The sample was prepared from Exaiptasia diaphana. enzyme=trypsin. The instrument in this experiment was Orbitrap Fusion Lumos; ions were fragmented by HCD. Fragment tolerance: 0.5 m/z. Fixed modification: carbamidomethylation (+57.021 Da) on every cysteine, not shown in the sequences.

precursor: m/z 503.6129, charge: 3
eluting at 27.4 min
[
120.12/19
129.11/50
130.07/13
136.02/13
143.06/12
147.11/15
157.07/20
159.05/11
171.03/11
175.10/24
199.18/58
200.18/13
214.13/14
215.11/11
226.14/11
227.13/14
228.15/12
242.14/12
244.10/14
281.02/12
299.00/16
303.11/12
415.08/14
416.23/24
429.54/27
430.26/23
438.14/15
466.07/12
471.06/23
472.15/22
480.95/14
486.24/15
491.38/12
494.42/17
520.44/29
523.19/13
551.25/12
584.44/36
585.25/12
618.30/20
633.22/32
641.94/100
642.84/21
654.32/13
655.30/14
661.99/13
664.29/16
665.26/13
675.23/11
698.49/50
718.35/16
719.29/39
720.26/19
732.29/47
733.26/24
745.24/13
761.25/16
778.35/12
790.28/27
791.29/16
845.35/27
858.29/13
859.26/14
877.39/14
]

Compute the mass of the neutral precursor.
The expression (m/z − 1.00728) × 3 evaluates to 1507.817 Da.

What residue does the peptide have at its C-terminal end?
It is arginine (R).

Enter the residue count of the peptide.
13 residues in total.

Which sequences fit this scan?
LIDKGHINSDQIR (99%)

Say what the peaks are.
* 157.07 = y(1)-H2O+
* 175.10 = y(1)+
* 199.18 = a(2)+
* 227.13 = b(2)+
* 416.23 = y(3)+
* 520.44 = y(9)++
* 584.44 = y(10)++
* 618.30 = y(5)+
* 641.94 = y(11)++
* 664.29 = b(6)+
* 698.49 = y(12)++
* 732.29 = y(6)+
* 733.26 = y(6)+ isotope
* 845.35 = y(7)+

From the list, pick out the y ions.
y1, y3, y5, y6, y7, y9, y10, y11 and y12.

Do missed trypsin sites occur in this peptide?
The enzyme failed to cut after K4, giving a count of 1.

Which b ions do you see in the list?
b2 and b6.